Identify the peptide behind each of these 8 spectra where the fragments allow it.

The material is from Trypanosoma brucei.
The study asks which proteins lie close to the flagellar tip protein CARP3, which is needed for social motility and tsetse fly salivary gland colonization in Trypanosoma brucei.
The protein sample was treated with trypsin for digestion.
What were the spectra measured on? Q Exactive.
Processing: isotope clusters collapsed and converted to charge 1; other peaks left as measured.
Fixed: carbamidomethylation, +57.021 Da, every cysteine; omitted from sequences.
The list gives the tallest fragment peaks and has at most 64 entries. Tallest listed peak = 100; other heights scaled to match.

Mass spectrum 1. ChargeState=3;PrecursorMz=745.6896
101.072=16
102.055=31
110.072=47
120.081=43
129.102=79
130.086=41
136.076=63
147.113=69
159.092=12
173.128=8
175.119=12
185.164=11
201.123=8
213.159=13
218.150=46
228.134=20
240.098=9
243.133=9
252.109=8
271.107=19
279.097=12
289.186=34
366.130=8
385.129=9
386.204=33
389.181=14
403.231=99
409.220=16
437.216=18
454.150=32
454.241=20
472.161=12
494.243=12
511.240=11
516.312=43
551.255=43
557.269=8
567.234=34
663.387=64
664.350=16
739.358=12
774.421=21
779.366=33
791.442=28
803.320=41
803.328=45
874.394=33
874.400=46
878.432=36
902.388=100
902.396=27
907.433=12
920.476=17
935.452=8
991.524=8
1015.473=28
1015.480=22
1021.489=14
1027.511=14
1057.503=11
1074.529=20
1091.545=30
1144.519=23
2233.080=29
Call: unknown
Precursor neutral mass: 2234.047 Da

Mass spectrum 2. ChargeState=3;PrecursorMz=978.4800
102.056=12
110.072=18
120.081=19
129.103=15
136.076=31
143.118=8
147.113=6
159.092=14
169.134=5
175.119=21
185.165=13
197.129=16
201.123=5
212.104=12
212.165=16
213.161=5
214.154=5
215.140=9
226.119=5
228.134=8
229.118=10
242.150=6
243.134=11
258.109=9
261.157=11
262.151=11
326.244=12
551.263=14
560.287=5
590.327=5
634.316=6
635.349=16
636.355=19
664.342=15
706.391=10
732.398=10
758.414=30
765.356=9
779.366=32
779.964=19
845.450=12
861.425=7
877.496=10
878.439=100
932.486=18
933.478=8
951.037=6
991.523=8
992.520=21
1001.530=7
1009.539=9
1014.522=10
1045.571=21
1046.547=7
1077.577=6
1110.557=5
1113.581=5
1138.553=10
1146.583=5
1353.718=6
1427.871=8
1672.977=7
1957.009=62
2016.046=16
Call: not identified
Precursor neutral mass: 2932.418 Da

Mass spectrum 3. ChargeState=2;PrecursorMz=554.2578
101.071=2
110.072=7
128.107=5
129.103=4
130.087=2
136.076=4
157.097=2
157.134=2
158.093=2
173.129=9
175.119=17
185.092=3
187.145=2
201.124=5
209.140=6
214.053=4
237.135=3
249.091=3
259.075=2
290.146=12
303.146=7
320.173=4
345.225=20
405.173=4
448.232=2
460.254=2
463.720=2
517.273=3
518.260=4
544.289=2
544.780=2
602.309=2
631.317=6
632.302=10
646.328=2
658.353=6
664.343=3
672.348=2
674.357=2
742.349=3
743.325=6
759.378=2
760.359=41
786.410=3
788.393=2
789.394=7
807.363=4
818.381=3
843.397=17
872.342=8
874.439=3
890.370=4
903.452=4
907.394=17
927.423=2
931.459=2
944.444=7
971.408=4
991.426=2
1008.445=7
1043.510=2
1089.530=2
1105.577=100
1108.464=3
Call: AEFDGAGAGNAK
Estimated confidence: about even, 60%
Lower-ranked matches: n/a
Precursor neutral mass: 1106.501 Da
Assigned peaks:
101.071=2 ?
110.072=7 ?
128.107=5 ?
129.103=4 y1-H2O
130.087=2 y1-NH3
136.076=4 ?
157.097=2 ?
157.134=2 ?
158.093=2 ?
173.129=9 ?
175.119=17 ?
185.092=3 ?
187.145=2 ?
201.124=5 y2-NH3
209.140=6 ?
214.053=4 ?
237.135=3 ?
249.091=3 ?
259.075=2 ?
290.146=12 ?
303.146=7 ?
320.173=4 ?
345.225=20 ?
405.173=4 ?
448.232=2 ?
460.254=2 y5
463.720=2 ?
517.273=3 y6
518.260=4 ?
544.289=2 ?
544.780=2 ?
602.309=2 ?
631.317=6 ?
632.302=10 ?
646.328=2 ?
658.353=6 ?
664.343=3 ?
672.348=2 ?
674.357=2 ?
742.349=3 y9-H2O
743.325=6 y9-NH3
759.378=2 ?
760.359=41 y9
786.410=3 ?
788.393=2 ?
789.394=7 ?
807.363=4 ?
818.381=3 ?
843.397=17 ?
872.342=8 b10-H2O
874.439=3 ?
890.370=4 b10
903.452=4 ?
907.394=17 ?
927.423=2 ?
931.459=2 ?
944.444=7 ?
971.408=4 ?
991.426=2 ?
1008.445=7 ?
1043.510=2 ?
1089.530=2 ?
1105.577=100 ?
1108.464=3 ?

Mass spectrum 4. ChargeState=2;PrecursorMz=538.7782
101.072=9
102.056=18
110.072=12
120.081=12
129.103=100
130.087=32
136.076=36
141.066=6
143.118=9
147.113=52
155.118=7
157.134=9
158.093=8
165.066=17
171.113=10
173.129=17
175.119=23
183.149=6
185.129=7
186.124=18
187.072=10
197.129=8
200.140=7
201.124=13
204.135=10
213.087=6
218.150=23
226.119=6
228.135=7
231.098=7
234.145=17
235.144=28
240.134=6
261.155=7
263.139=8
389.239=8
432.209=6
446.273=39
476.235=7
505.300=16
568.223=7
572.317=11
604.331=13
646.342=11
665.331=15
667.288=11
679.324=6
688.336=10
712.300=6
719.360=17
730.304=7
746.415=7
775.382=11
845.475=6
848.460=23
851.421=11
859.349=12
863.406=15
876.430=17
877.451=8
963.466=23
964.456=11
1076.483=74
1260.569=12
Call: LSTEEQLEK
Estimated confidence: highly likely, 95%
Lower-ranked matches: n/a
PTMs: none | Calculated mass: 1075.5397 Da | Mass error: +2.0 ppm | Explained intensity: 31% | Protein: Uncharacterized protein (Tb09.160.0790, Q38FW0) | Protein positions: 460-468 | Precursor neutral mass: 1075.542 Da
Assigned peaks:
101.072=9 Imm-Q
102.056=18 Imm-E
110.072=12 ?
120.081=12 ?
129.103=100 y1-H2O
130.087=32 y1-NH3
136.076=36 ?
141.066=6 ?
143.118=9 ?
147.113=52 y1
155.118=7 ?
157.134=9 ?
158.093=8 ?
165.066=17 ?
171.113=10 ?
173.129=17 a2
175.119=23 ?
183.149=6 ?
185.129=7 ?
186.124=18 ?
187.072=10 ?
197.129=8 ?
200.140=7 ?
201.124=13 b2
204.135=10 ?
213.087=6 ?
218.150=23 ?
226.119=6 ?
228.135=7 ?
231.098=7 ?
234.145=17 ?
235.144=28 ?
240.134=6 ?
261.155=7 ?
263.139=8 ?
389.239=8 y3
432.209=6 ?
446.273=39 ?
476.235=7 ?
505.300=16 ?
568.223=7 ?
572.317=11 ?
604.331=13 ?
646.342=11 y5
665.331=15 ?
667.288=11 ?
679.324=6 ?
688.336=10 ?
712.300=6 ?
719.360=17 ?
730.304=7 ?
746.415=7 ?
775.382=11 y6
845.475=6 ?
848.460=23 ?
851.421=11 ?
859.349=12 ?
863.406=15 ?
876.430=17 y7
877.451=8 ?
963.466=23 y8
964.456=11 ?
1076.483=74 ?
1260.569=12 ?

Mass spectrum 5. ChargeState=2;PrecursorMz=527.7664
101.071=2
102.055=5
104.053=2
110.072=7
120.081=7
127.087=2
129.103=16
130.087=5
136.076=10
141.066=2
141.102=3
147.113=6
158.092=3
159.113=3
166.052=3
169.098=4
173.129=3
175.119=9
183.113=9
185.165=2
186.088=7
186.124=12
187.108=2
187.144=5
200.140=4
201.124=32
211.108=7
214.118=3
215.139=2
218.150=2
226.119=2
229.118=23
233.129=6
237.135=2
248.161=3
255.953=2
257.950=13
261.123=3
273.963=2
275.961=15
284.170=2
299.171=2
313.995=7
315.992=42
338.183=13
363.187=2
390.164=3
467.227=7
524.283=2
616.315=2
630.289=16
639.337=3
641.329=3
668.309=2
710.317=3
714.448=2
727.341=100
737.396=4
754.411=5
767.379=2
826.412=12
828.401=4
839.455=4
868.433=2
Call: EVVPYEYR
Estimated confidence: highly likely, 95%
Lower-ranked matches: n/a
PTMs: none | Calculated mass: 1053.5131 Da | Mass error: +4.9 ppm | Explained intensity: 51% | Protein: Valine--tRNA ligase, mitochondrial (Tb06.26G9.740, Q587B4) | Protein positions: 359-366 | Precursor neutral mass: 1053.518 Da
Assigned peaks:
101.071=2 ?
102.055=5 a1
104.053=2 ?
110.072=7 ?
120.081=7 ?
127.087=2 ?
129.103=16 ?
130.087=5 ?
136.076=10 Imm-Y
141.066=2 ?
141.102=3 ?
147.113=6 ?
158.092=3 y1-NH3
159.113=3 ?
166.052=3 ?
169.098=4 ?
173.129=3 ?
175.119=9 y1
183.113=9 ?
185.165=2 ?
186.088=7 ?
186.124=12 ?
187.108=2 ?
187.144=5 ?
200.140=4 ?
201.124=32 a2
211.108=7 b2-H2O
214.118=3 ?
215.139=2 ?
218.150=2 ?
226.119=2 ?
229.118=23 b2
233.129=6 internal PY-CO
237.135=2 ?
248.161=3 ?
255.953=2 ?
257.950=13 ?
261.123=3 internal PY
273.963=2 ?
275.961=15 ?
284.170=2 ?
299.171=2 ?
313.995=7 ?
315.992=42 ?
338.183=13 y2
363.187=2 ?
390.164=3 internal PYE
467.227=7 y3
524.283=2 ?
616.315=2 ?
630.289=16 y4
639.337=3 ?
641.329=3 ?
668.309=2 ?
710.317=3 y5-NH3
714.448=2 ?
727.341=100 y5
737.396=4 ?
754.411=5 ?
767.379=2 ?
826.412=12 y6
828.401=4 ?
839.455=4 ?
868.433=2 ?

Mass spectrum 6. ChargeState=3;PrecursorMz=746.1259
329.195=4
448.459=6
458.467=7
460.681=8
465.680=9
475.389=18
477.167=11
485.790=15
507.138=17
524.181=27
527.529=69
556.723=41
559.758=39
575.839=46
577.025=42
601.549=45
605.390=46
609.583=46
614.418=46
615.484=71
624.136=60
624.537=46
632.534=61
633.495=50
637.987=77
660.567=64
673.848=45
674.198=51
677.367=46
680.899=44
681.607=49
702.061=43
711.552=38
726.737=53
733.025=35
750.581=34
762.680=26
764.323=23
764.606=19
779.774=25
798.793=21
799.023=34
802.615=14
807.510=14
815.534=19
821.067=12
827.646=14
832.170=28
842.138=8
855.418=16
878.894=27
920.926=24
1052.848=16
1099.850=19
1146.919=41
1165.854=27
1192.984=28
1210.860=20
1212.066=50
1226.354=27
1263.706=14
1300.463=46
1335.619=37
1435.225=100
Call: no reliable match
Precursor neutral mass: 2235.356 Da

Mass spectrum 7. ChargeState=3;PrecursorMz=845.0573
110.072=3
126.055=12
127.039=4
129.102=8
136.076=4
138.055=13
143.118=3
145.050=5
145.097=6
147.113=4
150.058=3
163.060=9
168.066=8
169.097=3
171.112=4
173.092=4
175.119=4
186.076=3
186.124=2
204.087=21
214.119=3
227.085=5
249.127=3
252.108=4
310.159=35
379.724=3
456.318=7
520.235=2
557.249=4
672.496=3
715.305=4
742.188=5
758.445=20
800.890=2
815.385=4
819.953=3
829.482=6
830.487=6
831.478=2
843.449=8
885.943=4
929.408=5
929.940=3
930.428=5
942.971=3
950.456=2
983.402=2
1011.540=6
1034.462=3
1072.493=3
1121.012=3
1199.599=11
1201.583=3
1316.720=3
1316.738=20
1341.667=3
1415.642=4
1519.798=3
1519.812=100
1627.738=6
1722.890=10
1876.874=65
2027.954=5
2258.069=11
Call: QGASVEQHIEMRIAM[Oxidation]CGNVDSGK
Estimated confidence: less likely, 30%
Lower-ranked matches: n/a
Precursor neutral mass: 2532.150 Da
Assigned peaks:
110.072=3 Imm-H
126.055=12 ?
127.039=4 ?
129.102=8 y1-H2O
136.076=4 ?
138.055=13 ?
143.118=3 ?
145.050=5 ?
145.097=6 ?
147.113=4 y1
150.058=3 ?
163.060=9 ?
168.066=8 ?
169.097=3 ?
171.112=4 ?
173.092=4 ?
175.119=4 ?
186.076=3 ?
186.124=2 y2-H2O
204.087=21 ?
214.119=3 ?
227.085=5 ?
249.127=3 ?
252.108=4 ?
310.159=35 y6++
379.724=3 ?
456.318=7 ?
520.235=2 ?
557.249=4 ?
672.496=3 ?
715.305=4 ?
742.188=5 ?
758.445=20 ?
800.890=2 ?
815.385=4 ?
819.953=3 ?
829.482=6 ?
830.487=6 ?
831.478=2 ?
843.449=8 ?
885.943=4 ?
929.408=5 b16++
929.940=3 ?
930.428=5 ?
942.971=3 ?
950.456=2 b9
983.402=2 y9
1011.540=6 ?
1034.462=3 ?
1072.493=3 ?
1121.012=3 ?
1199.599=11 ?
1201.583=3 ?
1316.720=3 ?
1316.738=20 ?
1341.667=3 ?
1415.642=4 ?
1519.798=3 ?
1519.812=100 ?
1627.738=6 ?
1722.890=10 ?
1876.874=65 ?
2027.954=5 ?
2258.069=11 ?

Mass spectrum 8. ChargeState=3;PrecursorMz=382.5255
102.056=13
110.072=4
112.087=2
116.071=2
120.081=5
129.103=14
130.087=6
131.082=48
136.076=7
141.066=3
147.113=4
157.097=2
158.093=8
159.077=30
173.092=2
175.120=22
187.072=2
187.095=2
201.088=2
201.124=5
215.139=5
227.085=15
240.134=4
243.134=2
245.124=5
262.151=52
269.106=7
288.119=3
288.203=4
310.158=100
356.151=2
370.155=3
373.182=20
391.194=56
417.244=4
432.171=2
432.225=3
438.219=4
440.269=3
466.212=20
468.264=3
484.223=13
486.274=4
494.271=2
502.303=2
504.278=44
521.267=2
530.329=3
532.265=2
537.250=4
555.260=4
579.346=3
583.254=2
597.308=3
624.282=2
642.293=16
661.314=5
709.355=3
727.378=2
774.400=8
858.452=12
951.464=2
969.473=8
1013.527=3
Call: unknown
Precursor neutral mass: 1144.555 Da